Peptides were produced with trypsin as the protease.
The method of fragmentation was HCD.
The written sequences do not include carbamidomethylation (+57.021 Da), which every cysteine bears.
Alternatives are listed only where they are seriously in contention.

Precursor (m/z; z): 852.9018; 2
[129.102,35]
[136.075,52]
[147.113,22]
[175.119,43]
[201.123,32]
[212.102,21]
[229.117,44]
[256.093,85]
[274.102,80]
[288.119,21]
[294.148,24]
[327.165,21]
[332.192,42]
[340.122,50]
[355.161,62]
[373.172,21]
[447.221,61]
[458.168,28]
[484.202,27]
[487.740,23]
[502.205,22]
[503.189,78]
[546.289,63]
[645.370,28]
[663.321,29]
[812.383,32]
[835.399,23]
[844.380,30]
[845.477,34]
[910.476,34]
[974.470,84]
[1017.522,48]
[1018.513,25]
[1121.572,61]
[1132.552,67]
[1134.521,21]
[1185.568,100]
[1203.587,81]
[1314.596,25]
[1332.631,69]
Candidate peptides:
* DGTVEADGDSLVVDGQK [99%]
Modifications: none | Calculated mass: 1703.7850 Da | Matched intensity: 57% | Bond coverage: 10 of 16 | Neutral mass: 1703.789 Da | Residues whose order the peaks leave open: D1-T3, G8-D9, S10-V12, G15-Q16
Peak assignments:
| m/z | ion |
|---|---|
| 129.102 | y1-H2O |
| 147.113 | y1 |
| 201.123 | internal TV |
| 229.117 | internal VE |
| 256.093 | b3-H2O |
| 274.102 | b3 |
| 332.192 | y3 |
| 355.161 | b4-H2O |
| 373.172 | b4 |
| 447.221 | y4 |
| 484.202 | b5-H2O |
| 546.289 | y5 |
| 844.380 | parent-NH3++ |
| 845.477 | y8 |
| 1017.522 | y10 |
| 1132.552 | y11 |
| 1185.568 | y12-H2O |
| 1203.587 | y12 |
| 1332.631 | y13 |